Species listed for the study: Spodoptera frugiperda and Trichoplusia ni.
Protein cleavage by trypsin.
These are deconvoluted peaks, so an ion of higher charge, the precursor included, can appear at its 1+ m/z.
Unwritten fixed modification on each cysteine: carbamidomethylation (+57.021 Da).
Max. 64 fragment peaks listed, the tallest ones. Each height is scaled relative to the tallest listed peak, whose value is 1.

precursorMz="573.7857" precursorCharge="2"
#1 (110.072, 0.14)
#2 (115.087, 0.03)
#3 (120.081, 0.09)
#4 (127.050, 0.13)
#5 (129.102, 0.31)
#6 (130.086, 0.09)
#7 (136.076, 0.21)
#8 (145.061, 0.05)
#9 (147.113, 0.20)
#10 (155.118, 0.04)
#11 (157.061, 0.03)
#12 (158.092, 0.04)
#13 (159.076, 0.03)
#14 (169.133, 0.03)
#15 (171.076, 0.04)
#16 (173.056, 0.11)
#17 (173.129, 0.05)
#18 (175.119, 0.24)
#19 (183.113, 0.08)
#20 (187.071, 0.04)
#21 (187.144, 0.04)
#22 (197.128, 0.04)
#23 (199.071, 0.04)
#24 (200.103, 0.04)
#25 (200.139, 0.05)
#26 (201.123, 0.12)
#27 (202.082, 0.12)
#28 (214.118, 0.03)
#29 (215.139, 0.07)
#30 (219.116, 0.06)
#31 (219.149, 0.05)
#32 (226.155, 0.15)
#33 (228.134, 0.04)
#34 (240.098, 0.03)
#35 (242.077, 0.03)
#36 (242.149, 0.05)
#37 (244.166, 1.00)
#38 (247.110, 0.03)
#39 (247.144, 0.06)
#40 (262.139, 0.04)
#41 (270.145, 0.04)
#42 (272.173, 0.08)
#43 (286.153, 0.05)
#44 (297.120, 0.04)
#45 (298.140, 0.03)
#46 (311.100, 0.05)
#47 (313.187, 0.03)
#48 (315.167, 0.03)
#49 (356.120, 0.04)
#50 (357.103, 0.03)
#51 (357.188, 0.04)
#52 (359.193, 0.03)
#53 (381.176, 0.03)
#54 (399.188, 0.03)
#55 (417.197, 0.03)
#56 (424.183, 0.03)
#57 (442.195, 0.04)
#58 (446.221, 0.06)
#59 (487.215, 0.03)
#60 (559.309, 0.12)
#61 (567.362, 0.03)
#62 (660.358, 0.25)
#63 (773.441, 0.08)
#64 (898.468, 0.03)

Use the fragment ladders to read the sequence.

Since the precursor at m/z 573.7857 has charge 2+, its neutral mass is 1145.557 Da.

y ladder (C-terminus first), start = water + proton (19.018):
y1 147.113: +128.095 = K
y2 244.166: +97.053 = P
y3 359.193: +115.027 = D
y4 446.221: +87.028 = S
y5 559.309: +113.088 = L/I
y6 660.358: +101.049 = T
y7 773.441: +113.083 = L/I
Step from the final y ion to the whole peptide (MH+): 373.12 = a stretch that the mass alone does not identify

Take a proton (1.007) as the start and read the b series from the N-terminus:
b2 173.056: +172.049 = a mass that would fit D + G
b ion 487.215: +314.159 = a mass that would fit K + W

Joining the ladders at b 173.056 and y 773.441: 201.07 = a mass that would fit N + S

So far the sequence reads <gap 172.049><gap 201.07>LTLSDPK, with masses in place of the unread parts. L is written for L/I.

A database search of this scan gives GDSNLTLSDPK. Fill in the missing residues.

GD accounts for the 172.049 gap (calc. 172.048).
SN accounts for the 201.07 gap (calc. 201.075).
The whole peptide comes to 1145.556 Da, against 1145.557 measured.

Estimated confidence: 0.99
Ion assignments:
| m/z | ion |
|---|---|
| 147.113 | y1 |
| 244.166 | y2 |
| 359.193 | y3 |
| 446.221 | y4 |
| 559.309 | y5 |
| 660.358 | y6 |
| 773.441 | y7 |
| 173.056 | b2 |
| 487.215 | b5 |
| 129.102 | y1-18 |
| 130.086 | y1-17 |
| 226.155 | y2-18 |
| 242.077 | b3-18 |
| 356.120 | b4-18 |
| 357.103 | b4-17 |
| 145.061 | a2 |
| 315.167 | int(SNL) |
| 417.197 | int(TLSD) |